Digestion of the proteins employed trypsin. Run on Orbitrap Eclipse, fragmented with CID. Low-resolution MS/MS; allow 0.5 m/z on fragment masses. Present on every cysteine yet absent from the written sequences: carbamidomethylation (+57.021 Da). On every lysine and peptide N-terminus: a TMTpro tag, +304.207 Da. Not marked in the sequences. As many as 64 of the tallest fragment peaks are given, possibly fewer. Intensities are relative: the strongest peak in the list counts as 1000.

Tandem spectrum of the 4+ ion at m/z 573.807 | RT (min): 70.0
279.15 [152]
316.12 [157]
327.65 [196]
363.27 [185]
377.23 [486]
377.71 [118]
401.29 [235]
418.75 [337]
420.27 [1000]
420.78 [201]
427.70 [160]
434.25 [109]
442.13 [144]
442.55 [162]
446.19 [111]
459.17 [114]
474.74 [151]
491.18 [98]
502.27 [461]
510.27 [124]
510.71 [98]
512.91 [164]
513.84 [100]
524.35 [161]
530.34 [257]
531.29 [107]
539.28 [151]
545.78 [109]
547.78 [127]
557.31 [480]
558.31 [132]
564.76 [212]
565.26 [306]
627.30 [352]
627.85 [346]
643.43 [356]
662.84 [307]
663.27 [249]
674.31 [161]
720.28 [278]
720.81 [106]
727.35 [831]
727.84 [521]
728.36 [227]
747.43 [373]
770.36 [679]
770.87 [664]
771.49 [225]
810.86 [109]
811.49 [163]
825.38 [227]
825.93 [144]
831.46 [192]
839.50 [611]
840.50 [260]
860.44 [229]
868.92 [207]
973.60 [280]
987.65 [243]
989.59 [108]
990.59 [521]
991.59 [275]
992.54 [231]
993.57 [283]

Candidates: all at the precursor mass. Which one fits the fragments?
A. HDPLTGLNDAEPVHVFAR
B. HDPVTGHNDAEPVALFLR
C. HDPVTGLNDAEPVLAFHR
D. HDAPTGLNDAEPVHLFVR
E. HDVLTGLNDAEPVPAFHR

Result: C, HDPVTGLNDAEPVLAFHR.

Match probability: 0.99
What each peak is: y7^2+ = 420.27, b11^2+ = 727.35, y14^2+ = 770.36, y7 = 839.50, b4^2+ = 377.23, b2 = 557.31, y5 = 643.43, b9^2+ = 627.30, b10^2+ = 662.84, y13^2+ = 720.28, y7 iso1 = 840.50, y4 = 530.34, b13^2+ = 825.38, b7^2+ = 512.91, b2^2+ = 279.15, b2-H2O = 539.28, b2 iso1 = 558.31, y3 = 459.17, y4 iso1 = 531.29